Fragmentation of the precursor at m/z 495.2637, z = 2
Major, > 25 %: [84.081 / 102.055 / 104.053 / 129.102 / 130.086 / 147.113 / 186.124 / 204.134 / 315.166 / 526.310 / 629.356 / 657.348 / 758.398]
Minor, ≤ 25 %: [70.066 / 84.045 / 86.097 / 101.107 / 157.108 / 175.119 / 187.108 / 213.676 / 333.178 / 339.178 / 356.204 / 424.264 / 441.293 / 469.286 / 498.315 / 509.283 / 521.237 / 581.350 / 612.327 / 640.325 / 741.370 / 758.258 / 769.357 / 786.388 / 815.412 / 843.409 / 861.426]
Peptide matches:
1) RGAALGMEGK (confidence 99%)
Modified residues: none | Chemical formula: C40H72N14O13S | Theoretical neutral mass: 988.5124 Da | Error: +0.5 ppm | Intensity explained: 93% | Bonds covered: 6 of 9 | Order not fixed by the main ion series: R1-A4
Fragment ions: 84.045: imm E-H2O | 84.081: imm K-NH3 | 86.097: imm L/I | 101.107: imm K | 102.055: imm E | 104.053: imm M | 129.102: y1-H2O | 130.086: y1-NH3 | 147.113: y1 | 186.124: y2-H2O | 187.108: y2-NH3 | 204.134: y2 | 315.166: y3-H2O | 333.178: y3 | 339.178: b4-NH3 | 356.204: b4 | 441.293: a5 | 469.286: b5 | 498.315: a6 | 509.283: b6-NH3 | 521.237: y5 | 526.310: b6 | 629.356: a7 | 640.325: b7-NH3 | 657.348: b7 | 758.398: a8 | 769.357: b8-NH3 | 786.388: b8 | 815.412: y9-H2O | 843.409: b9

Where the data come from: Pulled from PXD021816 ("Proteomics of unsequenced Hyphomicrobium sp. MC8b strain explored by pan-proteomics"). The sample comes from Hyphomicrobium sp. MC8b. Sample conditions: strain: MC8b; material: cells; medium: mineral minimal medium; time: exponential phase; genome: PRJEB40967. Proteolysis: trypsin. Acquisition was done on Q Exactive HF.